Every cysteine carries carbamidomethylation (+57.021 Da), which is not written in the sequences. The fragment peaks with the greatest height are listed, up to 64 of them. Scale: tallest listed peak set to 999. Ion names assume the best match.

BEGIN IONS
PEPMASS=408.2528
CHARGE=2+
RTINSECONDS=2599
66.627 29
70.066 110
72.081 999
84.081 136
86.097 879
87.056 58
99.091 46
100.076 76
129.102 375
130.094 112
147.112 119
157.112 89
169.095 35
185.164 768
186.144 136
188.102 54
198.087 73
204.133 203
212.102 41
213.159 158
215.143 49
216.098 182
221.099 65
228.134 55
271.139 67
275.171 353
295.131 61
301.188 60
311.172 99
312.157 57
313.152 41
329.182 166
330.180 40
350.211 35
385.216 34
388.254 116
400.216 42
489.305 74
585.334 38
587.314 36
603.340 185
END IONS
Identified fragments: y1 = 147.112; y2 = 204.133; y3 = 275.171; y4 = 388.254; y5 = 489.305; y6 = 603.340; b2 = 213.159; y1-H2O = 129.102; y6-H2O = 585.334; a2 = 185.164; int NT-CO = 188.102; int NT-H2O = 198.087; int NT = 216.098; int LN = 228.134; int LNT-H2O = 311.172; int LNT = 329.182; int NTLA = 400.216; imm V = 72.081; imm K-NH3 = 84.081; imm L/I = 86.097; imm N = 87.056
Rank 1: VLNTLAGK
How sure: almost certain
Chemical formula: C36H66N10O11
Calculated monoisotopic mass: 814.4913 Da
Error: -0.3 ppm
Cleavages seen: 6 of 7
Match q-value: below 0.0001
From protein: Ergothioneine transporter EgtUBC (egtUBC, A0A0H2ZQB9)
Residues: 463-470
Residues the ladder does not order: V1-L2

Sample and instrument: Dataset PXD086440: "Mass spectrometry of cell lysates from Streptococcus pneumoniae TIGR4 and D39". Species listed for the study: Streptococcus pneumoniae TIGR4 and Streptococcus pneumoniae D39. The enzyme used for digestion was trypsin. Instrument of acquisition: Q Exactive HF.